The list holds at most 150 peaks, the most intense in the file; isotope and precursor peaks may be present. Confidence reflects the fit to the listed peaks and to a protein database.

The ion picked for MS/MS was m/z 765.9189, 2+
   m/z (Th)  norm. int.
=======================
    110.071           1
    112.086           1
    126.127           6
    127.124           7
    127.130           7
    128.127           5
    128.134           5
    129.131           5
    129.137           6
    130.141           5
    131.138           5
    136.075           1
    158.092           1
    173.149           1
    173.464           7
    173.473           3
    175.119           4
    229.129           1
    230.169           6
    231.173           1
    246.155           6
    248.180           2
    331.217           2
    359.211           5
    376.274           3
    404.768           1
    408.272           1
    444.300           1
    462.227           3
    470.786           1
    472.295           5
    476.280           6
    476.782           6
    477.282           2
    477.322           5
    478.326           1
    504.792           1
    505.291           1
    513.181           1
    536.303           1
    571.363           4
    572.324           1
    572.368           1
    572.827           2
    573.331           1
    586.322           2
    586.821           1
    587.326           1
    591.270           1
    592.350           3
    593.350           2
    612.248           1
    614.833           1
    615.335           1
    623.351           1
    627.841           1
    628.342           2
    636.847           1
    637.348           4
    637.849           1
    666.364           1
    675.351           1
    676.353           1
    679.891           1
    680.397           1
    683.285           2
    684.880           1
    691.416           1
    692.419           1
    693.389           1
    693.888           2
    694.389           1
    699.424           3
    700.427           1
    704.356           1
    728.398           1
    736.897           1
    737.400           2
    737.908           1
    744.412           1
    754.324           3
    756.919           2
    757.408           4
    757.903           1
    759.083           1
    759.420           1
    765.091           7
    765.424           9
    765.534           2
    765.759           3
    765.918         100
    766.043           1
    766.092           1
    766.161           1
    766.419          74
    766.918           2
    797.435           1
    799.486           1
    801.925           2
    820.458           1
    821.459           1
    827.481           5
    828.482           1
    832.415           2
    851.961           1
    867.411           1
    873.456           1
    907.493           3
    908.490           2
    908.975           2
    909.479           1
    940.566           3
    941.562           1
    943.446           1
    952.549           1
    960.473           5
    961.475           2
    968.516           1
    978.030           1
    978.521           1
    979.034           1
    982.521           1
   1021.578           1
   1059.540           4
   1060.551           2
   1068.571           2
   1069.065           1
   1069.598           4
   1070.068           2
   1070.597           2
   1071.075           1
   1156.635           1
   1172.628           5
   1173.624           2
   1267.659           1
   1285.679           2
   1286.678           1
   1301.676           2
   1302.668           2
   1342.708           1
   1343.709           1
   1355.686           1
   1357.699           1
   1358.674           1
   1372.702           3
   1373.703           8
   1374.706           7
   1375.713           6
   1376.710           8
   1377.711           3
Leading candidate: (tmt)-ELVQQIESEAR
Chance of being right: 99%
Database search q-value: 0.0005; Protein: RNA helicase (CTHT_0054430, G0SBQ7); Residues: 363-373
Peaks accounted for: 112.086: Imm-R-NH3; 126.127: reporter ion; 127.124: reporter ion; 127.130: reporter ion; 128.127: reporter ion; 128.134: reporter ion; 129.131: reporter ion; 129.137: reporter ion; 130.141: reporter ion; 131.138: reporter ion; 158.092: y1-NH3+; 175.119: y1+; 229.129: y2-NH3+; 230.169: whole tag; 231.173: whole tag M+1; 246.155: y2+; 331.217: a1+; 359.211: b1+; 444.300: a2+; 462.227: y4+; 472.295: b2+; 571.363: b3+; 572.368: b3+ M+1; 591.270: y5+; 699.424: b4+; 700.427: b4+ M+1; 704.356: y6+; 756.919: parent-H2O++; 757.408: parent-NH3++; 757.903: parent-NH3++ M+1; 765.918: parent++; 799.486: a5+; 827.481: b5+; 828.482: b5+ M+1; 832.415: y7+; 940.566: b6+; 941.562: b6+ M+1; 943.446: y8-NH3+; 960.473: y8+; 961.475: y8+ M+1; 1059.540: y9+; 1060.551: y9+ M+1; 1069.598: b7+; 1070.597: b7+ M+1; 1156.635: b8+; 1172.628: y10+; 1173.624: y10+ M+1; 1267.659: b9-H2O+; 1285.679: b9+; 1286.678: b9+ M+1

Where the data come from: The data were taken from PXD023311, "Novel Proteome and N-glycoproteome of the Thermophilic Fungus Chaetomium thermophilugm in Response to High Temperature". The sample was sourced from Thermochaetoides thermophila. Conditions of this sample: strain: CGMCC 3.17990; material: mycelium; medium: CCM medium; time: 3 days growth; temperature: 30, 50 and 55 °C mixed in one TMT set; fraction: 5. The enzyme used for digestion was trypsin. Peptides were fragmented with HCD and the spectra were recorded on Q Exactive Plus.